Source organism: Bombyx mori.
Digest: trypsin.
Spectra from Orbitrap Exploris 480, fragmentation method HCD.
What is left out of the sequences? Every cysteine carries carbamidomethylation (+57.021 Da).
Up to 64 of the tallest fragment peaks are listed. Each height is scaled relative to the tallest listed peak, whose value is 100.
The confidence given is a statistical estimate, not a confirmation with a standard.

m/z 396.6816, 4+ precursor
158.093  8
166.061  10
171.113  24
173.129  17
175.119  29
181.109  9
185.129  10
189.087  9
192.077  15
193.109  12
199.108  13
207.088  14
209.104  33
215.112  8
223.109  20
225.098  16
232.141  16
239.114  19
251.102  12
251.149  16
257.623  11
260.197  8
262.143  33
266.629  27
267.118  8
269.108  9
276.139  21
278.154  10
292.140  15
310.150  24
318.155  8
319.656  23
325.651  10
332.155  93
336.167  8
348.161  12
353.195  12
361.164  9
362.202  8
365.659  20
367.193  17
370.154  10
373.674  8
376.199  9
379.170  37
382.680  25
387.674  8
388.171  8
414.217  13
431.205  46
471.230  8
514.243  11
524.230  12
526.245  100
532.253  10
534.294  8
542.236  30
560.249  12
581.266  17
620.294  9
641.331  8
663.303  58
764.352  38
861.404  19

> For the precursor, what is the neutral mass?
Computed: 1582.697 Da. Method: (m/z − 1.00728) × 4.

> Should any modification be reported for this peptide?
No reportable modification.

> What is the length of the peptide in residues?
Residues: 13.

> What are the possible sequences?
TAHSYYPTHMYGR, 0.99

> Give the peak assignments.
175.119: y(1)
232.141: y(2)
526.245: y(4)
663.303: y(5)
332.155: y(5) 2+
764.352: y(6)
382.680: y(6) 2+
861.404: y(7)
431.205: y(7) 2+
310.150: b(3)
560.249: b(5)
158.093: y(1)-NH3
215.112: y(2)-NH3
373.674: y(6)-H2O 2+
292.140: b(3)-H2O
379.170: b(4)-H2O
542.236: b(5)-H2O
532.253: a(5)
171.113: internal PT-CO
181.109: internal AH-CO
199.108: internal PT
207.088: internal HS-H2O
209.104: internal AH
223.109: internal SY-CO
225.098: internal HS
239.114: internal TH
251.102: internal SY
269.108: internal HM
318.155: internal PTH-H2O
336.167: internal PTH
370.154: internal THM

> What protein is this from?
Vitellogenin (VG, Q27309), residues 589 to 601 (not unique: other genes encoding it, 1).